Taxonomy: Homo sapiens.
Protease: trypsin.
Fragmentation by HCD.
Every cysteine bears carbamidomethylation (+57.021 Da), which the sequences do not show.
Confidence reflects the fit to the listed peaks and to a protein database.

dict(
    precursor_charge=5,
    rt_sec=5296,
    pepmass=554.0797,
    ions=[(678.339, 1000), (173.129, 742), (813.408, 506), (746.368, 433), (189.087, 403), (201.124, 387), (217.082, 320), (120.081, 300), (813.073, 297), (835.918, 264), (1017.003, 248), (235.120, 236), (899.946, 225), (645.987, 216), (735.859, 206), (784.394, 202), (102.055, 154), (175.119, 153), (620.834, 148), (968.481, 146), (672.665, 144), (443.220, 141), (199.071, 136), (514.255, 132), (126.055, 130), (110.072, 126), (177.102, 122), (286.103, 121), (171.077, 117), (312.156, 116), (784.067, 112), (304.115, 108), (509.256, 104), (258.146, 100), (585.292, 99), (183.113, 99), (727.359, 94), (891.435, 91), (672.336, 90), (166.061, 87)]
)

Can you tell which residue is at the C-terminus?
The residue is arginine (R).

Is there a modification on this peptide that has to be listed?
No modification to report.

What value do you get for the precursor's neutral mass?
Take the m/z, subtract 1.00728, multiply what remains by 5, and you get 2765.362 Da.

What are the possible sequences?
LSESLGFPHQSLDDALRDLSAAMHR
How sure: 99%

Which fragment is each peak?
102.06 E immonium, 110.07 H immonium, 120.08 F immonium, 173.13 a2+, 175.12 y1+, 183.11 b2-H2O+, 189.09 int(SE-CO), 199.07 int(SE-H2O), 201.12 b2+, 217.08 int(SE), 235.12 int(PH), 258.15 int(SLG), 286.10 int(SES-H2O), 304.12 int(SES), 312.16 b3-H2O+, 443.22 y3+, 514.26 y4+, 585.29 y5+, 620.83 y11++, 645.99 y17+++, 678.34 y12++, 727.36 y19+++, 735.86 y13++, 746.37 y20+++, 784.07 y21+++, 784.39 y21+++ 13C, 813.07 y22+++, 813.41 b8-H2O+, 835.92 y15++, 891.44 y16-NH3++, 899.95 y16++, 968.48 b9+, 1017.00 y18++

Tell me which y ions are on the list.
y1, y3, y4, y5, y11, y12, y13, y15, y16, y17, y18, y19, y20, y21 and y22.

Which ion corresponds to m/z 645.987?
m/z 645.987, ion y17+++, the last 17 residues (HQSLDDALRDLSAAMHR), charge 3+.

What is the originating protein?
Rho guanine nucleotide exchange factor 17 (ARHGEF17, Q96PE2), residues 1393 to 1417.

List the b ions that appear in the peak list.
b2 and b9.